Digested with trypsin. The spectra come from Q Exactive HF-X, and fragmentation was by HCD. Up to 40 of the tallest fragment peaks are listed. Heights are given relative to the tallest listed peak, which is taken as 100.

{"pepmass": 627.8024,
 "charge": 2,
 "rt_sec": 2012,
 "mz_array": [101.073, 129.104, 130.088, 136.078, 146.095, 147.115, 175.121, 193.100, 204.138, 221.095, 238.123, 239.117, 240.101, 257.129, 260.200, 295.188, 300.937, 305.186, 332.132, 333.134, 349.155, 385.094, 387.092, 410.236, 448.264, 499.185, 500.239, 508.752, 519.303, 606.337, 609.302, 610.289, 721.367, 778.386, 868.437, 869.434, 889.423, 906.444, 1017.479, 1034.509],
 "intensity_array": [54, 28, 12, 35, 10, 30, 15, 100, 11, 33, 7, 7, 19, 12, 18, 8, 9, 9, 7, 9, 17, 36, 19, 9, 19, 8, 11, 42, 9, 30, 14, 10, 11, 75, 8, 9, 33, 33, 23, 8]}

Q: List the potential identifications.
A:
1. GYQQGDSAGMLK - 99%

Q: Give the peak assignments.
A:
immonium Q: 101.073
y1-H2O: 129.104
y1-NH3: 130.088
immonium Y: 136.078
y1: 147.115
a2: 193.100
b2: 221.095
int. QQ: 257.129
y2: 260.200
b3-NH3: 332.132
b3: 349.155
y4: 448.264
y10-H2O²⁺: 508.752
y5: 519.303
y6: 606.337
y7: 721.367
y8: 778.386
y9-NH3: 889.423
y9: 906.444
y10-NH3: 1017.479
y10: 1034.509

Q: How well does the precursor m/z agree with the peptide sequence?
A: Calc. m/z 627.7928, error +15.3 ppm.

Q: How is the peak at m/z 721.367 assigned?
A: The peak at m/z 721.367 belongs to y7, i.e. the last 7 residues (DSAGMLK), charge 1+.

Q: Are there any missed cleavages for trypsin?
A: None were missed.

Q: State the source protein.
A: DNA polymerase III subunit delta (holA, A0AAW9JTY9, Carnobacterium maltaromaticum), residues 273 to 284.